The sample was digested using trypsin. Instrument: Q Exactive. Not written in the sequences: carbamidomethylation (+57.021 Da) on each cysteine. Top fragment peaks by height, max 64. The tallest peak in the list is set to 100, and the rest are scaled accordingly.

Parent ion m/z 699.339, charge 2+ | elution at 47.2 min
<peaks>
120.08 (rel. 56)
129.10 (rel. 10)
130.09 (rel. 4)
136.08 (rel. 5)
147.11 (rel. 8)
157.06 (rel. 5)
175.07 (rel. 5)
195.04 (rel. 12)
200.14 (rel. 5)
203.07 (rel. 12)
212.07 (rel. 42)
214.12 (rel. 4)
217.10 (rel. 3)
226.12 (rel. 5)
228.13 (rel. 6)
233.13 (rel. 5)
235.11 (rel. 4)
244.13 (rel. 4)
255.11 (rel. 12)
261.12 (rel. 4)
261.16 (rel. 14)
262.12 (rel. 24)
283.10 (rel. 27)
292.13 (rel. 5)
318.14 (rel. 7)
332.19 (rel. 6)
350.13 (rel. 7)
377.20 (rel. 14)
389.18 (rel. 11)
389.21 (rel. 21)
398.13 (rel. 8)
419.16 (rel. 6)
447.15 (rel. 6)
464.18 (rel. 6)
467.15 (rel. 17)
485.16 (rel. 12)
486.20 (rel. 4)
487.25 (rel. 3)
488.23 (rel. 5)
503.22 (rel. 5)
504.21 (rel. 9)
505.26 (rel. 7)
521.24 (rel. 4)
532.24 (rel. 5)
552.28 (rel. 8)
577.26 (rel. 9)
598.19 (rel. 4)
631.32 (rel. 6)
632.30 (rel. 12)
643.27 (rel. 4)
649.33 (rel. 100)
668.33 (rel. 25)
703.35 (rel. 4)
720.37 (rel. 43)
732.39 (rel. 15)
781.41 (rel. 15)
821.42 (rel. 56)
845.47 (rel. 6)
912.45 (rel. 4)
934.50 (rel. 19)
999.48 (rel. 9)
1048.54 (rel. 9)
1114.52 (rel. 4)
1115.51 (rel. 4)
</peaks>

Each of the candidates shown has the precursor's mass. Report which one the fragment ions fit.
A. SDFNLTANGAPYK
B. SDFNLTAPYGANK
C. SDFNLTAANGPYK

Answer: B

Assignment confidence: 99%
Fragment assignments: 120.08 (Imm-F); 129.10 (y1-18); 130.09 (y1-17); 136.08 (Imm-Y); 147.11 (y1); 175.07 (a2); 200.14 (internal NL-28); 203.07 (b2); 228.13 (internal NL); 233.13 (internal PY-28); 244.13 (y2-17); 261.12 (internal PY); 261.16 (y2); 262.12 (internal FN); 292.13 (internal YGA); 318.14 (internal PYG); 332.19 (y3); 350.13 (b3); 389.18 (internal APYG); 389.21 (y4); 447.15 (b4-17); 464.18 (b4); 503.22 (internal PYGAN); 552.28 (y5); 577.26 (b5); 632.30 (y6-17); 649.33 (y6); 703.35 (y7-17); 720.37 (y7); 821.42 (y8); 934.50 (y9); 1048.54 (y10)